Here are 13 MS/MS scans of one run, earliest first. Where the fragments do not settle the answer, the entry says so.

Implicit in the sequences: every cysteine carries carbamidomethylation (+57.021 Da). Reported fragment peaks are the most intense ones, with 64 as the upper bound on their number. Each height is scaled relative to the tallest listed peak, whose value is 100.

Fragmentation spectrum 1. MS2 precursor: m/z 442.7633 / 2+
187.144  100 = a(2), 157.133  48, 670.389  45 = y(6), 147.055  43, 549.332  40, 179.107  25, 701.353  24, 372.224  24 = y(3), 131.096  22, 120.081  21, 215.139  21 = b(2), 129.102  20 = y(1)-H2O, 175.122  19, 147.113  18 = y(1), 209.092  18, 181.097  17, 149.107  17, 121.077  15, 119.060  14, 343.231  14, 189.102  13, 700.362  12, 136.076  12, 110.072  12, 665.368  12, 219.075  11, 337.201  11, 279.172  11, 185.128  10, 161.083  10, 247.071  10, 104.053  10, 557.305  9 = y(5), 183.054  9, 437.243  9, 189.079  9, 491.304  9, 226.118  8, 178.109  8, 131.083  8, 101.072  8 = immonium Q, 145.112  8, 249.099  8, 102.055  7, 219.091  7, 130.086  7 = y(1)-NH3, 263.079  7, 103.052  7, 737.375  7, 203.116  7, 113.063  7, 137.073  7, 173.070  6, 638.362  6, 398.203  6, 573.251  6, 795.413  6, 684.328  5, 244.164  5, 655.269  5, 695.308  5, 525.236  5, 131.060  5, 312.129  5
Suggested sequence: TILANPQK (secure)
Monoisotopic mass: 883.5127 Da
Backbone bonds with an ion: 4 of 7
Order not fixed by the main ion series: T1-I2, A4-N5, P6-Q7

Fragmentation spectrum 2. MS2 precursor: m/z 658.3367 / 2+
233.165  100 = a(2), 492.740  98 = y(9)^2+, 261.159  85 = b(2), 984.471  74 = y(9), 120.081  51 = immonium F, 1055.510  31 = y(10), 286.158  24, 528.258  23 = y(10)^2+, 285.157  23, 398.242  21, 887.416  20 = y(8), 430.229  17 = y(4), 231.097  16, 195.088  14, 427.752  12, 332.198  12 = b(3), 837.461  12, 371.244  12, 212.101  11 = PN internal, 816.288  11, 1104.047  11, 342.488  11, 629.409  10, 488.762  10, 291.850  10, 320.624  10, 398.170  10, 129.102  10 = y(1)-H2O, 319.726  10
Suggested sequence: FLAPNNTQGPEK (probable)
Monoisotopic mass: 1314.6568 Da
Backbone bonds with an ion: 4 of 11
Order not fixed by the main ion series: F1-L2, N5-Q8, G9-K12

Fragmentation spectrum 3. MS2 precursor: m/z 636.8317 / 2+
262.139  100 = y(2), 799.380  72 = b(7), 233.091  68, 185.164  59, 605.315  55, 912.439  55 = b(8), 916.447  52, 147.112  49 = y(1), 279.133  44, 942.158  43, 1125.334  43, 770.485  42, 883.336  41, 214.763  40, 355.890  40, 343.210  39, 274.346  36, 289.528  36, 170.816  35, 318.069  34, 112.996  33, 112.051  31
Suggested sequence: RGENLDNLVDK (probable)
Monoisotopic mass: 1271.6470 Da
Backbone bonds with an ion: 4 of 10
Order not fixed by the main ion series: R1-N7

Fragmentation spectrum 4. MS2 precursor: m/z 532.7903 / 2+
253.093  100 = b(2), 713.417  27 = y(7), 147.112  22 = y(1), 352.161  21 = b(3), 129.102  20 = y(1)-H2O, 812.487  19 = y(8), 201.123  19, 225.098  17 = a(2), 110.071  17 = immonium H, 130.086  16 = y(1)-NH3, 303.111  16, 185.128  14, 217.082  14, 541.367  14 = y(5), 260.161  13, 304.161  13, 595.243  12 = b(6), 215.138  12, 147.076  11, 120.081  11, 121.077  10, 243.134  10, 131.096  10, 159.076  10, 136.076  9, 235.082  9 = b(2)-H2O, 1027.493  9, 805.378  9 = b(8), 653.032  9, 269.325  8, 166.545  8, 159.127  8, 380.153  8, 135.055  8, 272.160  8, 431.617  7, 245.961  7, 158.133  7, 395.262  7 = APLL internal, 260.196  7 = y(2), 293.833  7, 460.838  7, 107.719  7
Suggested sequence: DHVGDAPLLK (uncertain) or DHVGDAPLIK (uncertain)

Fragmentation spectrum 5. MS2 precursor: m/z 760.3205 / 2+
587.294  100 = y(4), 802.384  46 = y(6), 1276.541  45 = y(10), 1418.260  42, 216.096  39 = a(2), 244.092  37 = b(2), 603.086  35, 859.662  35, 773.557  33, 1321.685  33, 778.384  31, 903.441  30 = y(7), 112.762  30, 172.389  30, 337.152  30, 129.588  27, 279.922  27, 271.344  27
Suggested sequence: NEEDETSQPEWR (probable)
Monoisotopic mass: 1518.6223 Da
Backbone bonds with an ion: 4 of 11
Order not fixed by the main ion series: N1-E2, E3-E5, S7-Q8, P9-R12

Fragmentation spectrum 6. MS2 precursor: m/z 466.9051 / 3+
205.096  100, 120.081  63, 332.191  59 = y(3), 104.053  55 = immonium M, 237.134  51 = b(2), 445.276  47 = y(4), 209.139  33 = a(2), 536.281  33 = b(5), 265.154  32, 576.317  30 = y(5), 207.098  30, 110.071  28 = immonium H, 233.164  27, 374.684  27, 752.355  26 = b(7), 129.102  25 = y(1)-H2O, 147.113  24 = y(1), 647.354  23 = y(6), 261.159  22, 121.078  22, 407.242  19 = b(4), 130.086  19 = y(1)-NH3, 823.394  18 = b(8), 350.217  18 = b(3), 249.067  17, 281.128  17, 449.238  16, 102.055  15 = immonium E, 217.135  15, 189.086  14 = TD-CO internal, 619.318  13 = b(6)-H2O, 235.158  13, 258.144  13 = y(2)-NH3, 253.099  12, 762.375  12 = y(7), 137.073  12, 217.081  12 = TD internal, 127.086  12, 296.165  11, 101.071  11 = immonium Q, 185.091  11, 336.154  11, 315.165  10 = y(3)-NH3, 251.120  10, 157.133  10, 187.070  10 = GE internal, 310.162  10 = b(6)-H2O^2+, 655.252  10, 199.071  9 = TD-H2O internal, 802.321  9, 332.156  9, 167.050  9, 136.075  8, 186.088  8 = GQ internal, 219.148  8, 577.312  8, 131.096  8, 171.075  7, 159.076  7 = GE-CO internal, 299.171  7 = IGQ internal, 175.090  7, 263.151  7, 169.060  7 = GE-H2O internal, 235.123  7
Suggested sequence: HVIGETDAMIGQK (secure)
Monoisotopic mass: 1397.6973 Da
Backbone bonds with an ion: 10 of 12
Order not fixed by the main ion series: H1-V2, G11-Q12

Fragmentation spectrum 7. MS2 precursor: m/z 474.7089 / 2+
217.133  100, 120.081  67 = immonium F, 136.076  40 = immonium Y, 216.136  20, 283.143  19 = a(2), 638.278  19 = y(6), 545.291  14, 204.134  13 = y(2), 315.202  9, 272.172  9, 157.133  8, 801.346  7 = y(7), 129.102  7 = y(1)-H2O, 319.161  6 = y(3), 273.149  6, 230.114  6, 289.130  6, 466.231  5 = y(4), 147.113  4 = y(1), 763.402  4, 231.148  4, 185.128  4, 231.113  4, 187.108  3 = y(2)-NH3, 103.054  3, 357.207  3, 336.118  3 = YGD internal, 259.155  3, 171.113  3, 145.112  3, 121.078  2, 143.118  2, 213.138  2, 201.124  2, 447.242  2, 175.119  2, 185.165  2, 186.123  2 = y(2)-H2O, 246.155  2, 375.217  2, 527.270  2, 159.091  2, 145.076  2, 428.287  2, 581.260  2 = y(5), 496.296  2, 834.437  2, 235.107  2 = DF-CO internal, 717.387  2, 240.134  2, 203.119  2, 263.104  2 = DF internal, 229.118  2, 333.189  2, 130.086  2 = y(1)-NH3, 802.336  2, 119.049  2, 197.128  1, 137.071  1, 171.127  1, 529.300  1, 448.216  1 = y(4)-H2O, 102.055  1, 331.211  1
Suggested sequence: FYGDFDGK (secure)
Monoisotopic mass: 947.4025 Da
Backbone bonds with an ion: 7 of 7
Order not fixed by the main ion series: none
Likely interfering peptide: LAGYDIPAK (2+, m/z 474.26): 185.13 b(2), 315.20 y(3), 428.29 y(4), 763.40 y(7), 834.44 y(8)

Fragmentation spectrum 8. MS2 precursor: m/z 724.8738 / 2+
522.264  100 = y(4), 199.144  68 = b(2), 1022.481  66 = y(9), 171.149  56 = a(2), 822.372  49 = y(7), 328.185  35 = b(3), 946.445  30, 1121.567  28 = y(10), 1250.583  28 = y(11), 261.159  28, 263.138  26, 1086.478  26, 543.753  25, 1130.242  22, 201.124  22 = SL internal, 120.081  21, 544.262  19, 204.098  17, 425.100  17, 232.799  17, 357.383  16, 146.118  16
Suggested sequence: VVEVSLANDPYSR (probable)
Monoisotopic mass: 1447.7307 Da
Backbone bonds with an ion: 5 of 12
Order not fixed by the main ion series: S5-L6, A7-D9, P10-R13

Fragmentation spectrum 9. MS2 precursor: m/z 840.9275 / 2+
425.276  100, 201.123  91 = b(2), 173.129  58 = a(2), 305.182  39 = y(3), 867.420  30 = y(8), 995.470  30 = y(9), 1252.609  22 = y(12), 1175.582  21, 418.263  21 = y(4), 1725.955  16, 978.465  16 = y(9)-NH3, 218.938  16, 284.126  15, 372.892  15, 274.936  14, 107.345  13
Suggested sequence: SLLDSGLQDGNYISAK (probable)
Monoisotopic mass: 1679.8366 Da
Backbone bonds with an ion: 6 of 15
Order not fixed by the main ion series: S1-L2, L3-D4, S5-L7, D9-Y12, S14-K16

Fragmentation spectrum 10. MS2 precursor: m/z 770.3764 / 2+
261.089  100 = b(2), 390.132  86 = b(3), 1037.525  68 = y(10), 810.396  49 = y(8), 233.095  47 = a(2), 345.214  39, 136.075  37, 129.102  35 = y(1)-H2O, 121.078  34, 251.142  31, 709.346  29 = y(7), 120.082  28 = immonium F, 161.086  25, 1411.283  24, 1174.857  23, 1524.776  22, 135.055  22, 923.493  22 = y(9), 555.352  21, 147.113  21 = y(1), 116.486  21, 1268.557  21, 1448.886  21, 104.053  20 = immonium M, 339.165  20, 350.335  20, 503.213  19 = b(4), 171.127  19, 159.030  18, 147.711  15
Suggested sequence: MEEINLTTAADGFK (secure)
Monoisotopic mass: 1538.7287 Da
Backbone bonds with an ion: 7 of 13
Order not fixed by the main ion series: M1-E2, T8-F13

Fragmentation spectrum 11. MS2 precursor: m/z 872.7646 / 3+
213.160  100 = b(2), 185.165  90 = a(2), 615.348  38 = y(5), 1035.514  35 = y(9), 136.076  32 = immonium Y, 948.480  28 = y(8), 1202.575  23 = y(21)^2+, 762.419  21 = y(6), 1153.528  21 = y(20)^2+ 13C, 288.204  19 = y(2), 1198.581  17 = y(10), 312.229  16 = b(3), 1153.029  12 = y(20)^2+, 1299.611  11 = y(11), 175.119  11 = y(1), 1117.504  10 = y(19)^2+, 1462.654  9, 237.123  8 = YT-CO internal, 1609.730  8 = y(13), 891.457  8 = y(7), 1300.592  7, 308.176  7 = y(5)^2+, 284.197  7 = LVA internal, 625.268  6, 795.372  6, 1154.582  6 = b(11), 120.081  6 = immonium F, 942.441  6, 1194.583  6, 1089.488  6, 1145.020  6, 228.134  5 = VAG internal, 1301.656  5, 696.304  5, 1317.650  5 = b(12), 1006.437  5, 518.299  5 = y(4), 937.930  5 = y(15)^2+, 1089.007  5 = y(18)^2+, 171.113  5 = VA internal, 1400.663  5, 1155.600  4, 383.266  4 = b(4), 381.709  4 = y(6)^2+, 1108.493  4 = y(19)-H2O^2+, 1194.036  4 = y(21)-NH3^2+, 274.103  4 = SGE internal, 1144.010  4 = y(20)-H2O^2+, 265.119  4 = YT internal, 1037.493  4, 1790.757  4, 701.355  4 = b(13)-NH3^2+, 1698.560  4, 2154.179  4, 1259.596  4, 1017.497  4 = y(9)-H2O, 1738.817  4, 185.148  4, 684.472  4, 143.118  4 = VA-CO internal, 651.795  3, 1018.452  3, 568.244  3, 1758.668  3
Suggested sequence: VLVAGSNTHQFYTYSGEFPTELR (secure)
Monoisotopic mass: 2615.2656 Da
Backbone bonds with an ion: 17 of 22
Order not fixed by the main ion series: V1-L2, S6-T8, H9-Q10, T20-E21

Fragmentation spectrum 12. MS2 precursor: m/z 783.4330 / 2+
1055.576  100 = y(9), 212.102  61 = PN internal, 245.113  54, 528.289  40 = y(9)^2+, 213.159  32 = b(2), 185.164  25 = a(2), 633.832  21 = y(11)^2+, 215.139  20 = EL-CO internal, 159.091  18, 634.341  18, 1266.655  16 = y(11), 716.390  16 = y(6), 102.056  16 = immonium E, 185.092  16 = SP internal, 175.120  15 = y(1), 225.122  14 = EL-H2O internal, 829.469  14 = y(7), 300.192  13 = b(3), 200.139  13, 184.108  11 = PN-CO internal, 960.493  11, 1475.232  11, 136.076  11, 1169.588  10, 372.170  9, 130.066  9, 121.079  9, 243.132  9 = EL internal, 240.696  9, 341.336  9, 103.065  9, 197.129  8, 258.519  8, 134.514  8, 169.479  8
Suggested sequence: VLSPNPELADLIER (probable)
Monoisotopic mass: 1564.8461 Da
Backbone bonds with an ion: 6 of 13
Order not fixed by the main ion series: V1-L2, P4-N5, P6-E7, A9-E13

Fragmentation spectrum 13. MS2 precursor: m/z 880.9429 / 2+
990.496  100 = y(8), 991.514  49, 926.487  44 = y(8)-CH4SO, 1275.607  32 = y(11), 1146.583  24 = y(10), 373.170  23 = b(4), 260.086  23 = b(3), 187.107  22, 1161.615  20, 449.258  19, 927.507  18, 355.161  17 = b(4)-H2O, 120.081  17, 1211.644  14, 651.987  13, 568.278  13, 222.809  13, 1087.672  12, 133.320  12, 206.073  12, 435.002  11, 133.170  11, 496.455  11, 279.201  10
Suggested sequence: GDSLIEGVPETLDM(ox)LR (probable)
Monoisotopic mass: 1759.8662 Da
Backbone bonds with an ion: 5 of 15
Order not fixed by the main ion series: G1-S3, G7-V8, P9-R16

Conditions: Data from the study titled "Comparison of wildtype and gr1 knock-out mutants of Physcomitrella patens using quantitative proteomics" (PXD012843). This sample is of Physcomitrium patens origin. The study asks how loss of the plastid/mitochondrial glutathione reductase GR1 affects the moss proteome and redox balance. Wild-type background (redox sensor line) and gr1 knockout protonema were metabolically labelled with 15N and mixed, under low light or after 1 h of high light, with one label swap per light condition. Conditions of this sample: material: protonema; treatment: high light; time: 1 h; mixed genotypes: wild type background (plastid roGFP2 sensor line) and gr1 knockout. Proteolysis: trypsin. Run on Q Exactive, fragmented with HCD.